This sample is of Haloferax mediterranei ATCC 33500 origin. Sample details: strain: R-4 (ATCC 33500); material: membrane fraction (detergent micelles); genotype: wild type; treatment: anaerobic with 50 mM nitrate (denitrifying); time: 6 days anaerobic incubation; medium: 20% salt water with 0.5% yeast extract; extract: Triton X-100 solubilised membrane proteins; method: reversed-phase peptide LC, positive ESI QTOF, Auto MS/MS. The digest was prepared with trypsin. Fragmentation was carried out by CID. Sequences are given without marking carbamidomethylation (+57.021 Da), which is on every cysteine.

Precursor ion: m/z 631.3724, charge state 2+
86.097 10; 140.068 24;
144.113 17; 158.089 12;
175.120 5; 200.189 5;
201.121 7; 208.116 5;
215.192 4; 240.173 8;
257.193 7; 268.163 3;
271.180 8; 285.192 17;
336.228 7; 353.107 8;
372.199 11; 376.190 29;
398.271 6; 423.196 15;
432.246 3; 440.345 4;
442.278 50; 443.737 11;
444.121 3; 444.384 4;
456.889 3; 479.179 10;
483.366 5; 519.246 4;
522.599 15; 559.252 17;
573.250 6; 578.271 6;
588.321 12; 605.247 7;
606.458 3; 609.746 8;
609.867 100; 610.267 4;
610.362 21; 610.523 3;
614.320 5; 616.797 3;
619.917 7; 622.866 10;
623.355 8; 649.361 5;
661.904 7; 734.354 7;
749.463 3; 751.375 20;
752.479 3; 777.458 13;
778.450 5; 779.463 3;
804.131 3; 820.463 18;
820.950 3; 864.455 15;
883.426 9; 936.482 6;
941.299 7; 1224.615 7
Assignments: y1 +R = 175.120, y4 +PGI = 442.278, y6 +GD = 614.320, y7 +H = 751.375, y7++ = 376.190, y8 +I = 864.455, b2 +K[+43.0058]L = 285.192, b3 +I = 398.271, b7 = 820.463, y1-NH3 = 158.089, y2-NH3 = 271.180, y7-NH3 = 734.354, b2-NH3 = 268.163, a1 = 144.113, a2 = 257.193, prec-NH3++ = 622.866, IHGD internal = 423.196, imm L/I = 86.097
Likeliest peptide: K[+43.0058]LIIHGDPGIR - 0.90
Modifications: carbamylation on K1
Molecular formula: C56H96N18O15
Precursor error: -0.0 ppm
Intensity explained: 38%
Backbone bonds with an ion: 6 of 10
Protein match: Uncharacterized protein (HFX_0661, I3R2C5)
Order not shown by the fragments: K1-L2, G6-D7, P8-I10